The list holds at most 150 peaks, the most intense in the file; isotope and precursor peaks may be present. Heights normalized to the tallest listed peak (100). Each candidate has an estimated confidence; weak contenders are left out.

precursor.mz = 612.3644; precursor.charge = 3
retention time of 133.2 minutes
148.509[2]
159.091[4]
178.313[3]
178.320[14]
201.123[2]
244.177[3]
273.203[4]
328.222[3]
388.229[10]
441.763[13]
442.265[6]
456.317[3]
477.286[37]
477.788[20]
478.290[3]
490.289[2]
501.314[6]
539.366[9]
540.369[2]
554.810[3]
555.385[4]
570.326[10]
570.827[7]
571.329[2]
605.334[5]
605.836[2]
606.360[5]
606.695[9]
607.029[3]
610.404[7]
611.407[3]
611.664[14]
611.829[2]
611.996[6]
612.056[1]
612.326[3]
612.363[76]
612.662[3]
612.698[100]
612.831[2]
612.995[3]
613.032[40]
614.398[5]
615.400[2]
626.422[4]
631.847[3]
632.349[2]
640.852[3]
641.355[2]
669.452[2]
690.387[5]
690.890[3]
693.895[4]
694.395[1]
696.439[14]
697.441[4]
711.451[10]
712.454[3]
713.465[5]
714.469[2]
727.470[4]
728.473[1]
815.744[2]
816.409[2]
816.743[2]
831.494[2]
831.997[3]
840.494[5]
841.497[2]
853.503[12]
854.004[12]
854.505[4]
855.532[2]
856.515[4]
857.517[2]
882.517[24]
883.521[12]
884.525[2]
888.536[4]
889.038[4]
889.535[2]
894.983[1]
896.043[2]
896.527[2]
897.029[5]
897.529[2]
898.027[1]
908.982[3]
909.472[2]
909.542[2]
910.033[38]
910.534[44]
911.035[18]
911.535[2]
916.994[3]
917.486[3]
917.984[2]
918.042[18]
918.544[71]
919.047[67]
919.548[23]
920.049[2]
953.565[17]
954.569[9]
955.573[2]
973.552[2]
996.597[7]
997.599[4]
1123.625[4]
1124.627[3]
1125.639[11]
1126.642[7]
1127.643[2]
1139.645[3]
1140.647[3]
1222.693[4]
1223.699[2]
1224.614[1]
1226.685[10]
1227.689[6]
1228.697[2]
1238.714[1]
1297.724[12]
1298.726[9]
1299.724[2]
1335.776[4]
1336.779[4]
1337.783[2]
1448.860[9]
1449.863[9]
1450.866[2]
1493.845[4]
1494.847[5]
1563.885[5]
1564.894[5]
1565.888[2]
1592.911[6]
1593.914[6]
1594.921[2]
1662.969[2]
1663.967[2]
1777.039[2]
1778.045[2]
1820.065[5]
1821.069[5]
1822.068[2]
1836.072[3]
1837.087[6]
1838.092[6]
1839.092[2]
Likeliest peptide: RVDLLVWPETAVPVLK (85%); alternatively RVDLIVWPETAVPVLK (10%)
Precursor error: -0.2 ppm
Share of listed intensity explained: 65%
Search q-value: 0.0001
Neutral mass: 1834.071 Da
What each peak is, assuming the first: 159.091: imm(W); 244.177: z2; 273.203: c2; 388.229: c3; 441.763: b7++; 442.265: b7++ isotope; 456.317: y4; 477.286: y9++; 477.788: y9++ isotope; 478.290: y9++ 2nd isotope; 490.289: b8++; 501.314: c4; 539.366: z5; 540.369: z5 isotope; 554.810: b9++; 555.385: y5; 570.326: y10++; 570.827: y10++ isotope; 571.329: y10++ 2nd isotope; 605.334: b10++; 605.836: b10++ isotope; 606.360: precursor-H2O+++; 606.695: precursor-H2O+++ isotope; 607.029: precursor-H2O+++ 2nd isotope; 610.404: z6; 611.407: z6+H; 612.363: precursor+++; 612.698: precursor+++ isotope; 613.032: precursor+++ 2nd isotope; 614.398: c5; 615.400: c5 isotope; 626.422: y6; 631.847: b11-H2O++; 632.349: b11-H2O++ isotope; 640.852: b11++; 641.355: b11++ isotope; 690.387: b12++; 690.890: b12++ isotope; 696.439: b6; 697.441: b6 isotope; 711.451: z7; 712.454: z7+H; 713.465: c6; 714.469: c6 isotope; 727.470: y7; 728.473: y7 isotope; 840.494: z8; 841.497: z8+H; 853.503: c15++; 854.004: c15++ isotope; 854.505: c15++ 2nd isotope; 856.515: y8; 857.517: y8 isotope; 882.517: b7; 883.521: b7 isotope; 884.525: b7 2nd isotope; 918.042: precursor++; 953.565: y9; 954.569: y9 isotope; 955.573: y9 2nd isotope; 996.597: c8; 997.599: c8 isotope; 1123.625: z10; 1124.627: z10+H; 1125.639: c9; 1126.642: c9 isotope; 1127.643: c9 2nd isotope; 1139.645: y10; 1140.647: y10 isotope; 1222.693: z11; 1223.699: z11+H; 1226.685: c10; 1227.689: c10 isotope; 1228.697: c10 2nd isotope; 1238.714: y11; 1297.724: c11; 1298.726: c11 isotope; 1299.724: c11 2nd isotope; 1335.776: z12; 1336.779: z12+H; 1337.783: z12+H isotope; 1448.860: z13; 1449.863: z13+H; 1450.866: z13+H isotope; 1493.845: c13; 1494.847: c13 isotope; 1563.885: z14; 1564.894: z14+H; 1565.888: z14+H isotope; 1592.911: c14; 1593.914: c14 isotope; 1594.921: c14 2nd isotope; 1662.969: z15; 1663.967: z15+H

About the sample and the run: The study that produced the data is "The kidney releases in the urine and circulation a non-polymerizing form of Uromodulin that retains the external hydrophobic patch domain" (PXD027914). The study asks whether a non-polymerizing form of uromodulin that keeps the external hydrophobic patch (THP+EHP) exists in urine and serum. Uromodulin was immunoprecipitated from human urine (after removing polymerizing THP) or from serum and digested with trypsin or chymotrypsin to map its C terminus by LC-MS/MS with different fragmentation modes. The sample: organism: Homo sapiens; method: Orbitrap Fusion Lumos, trypsin digest, EThcD. The proteins were cleaved with trypsin. Peptide fragmentation: EThcD.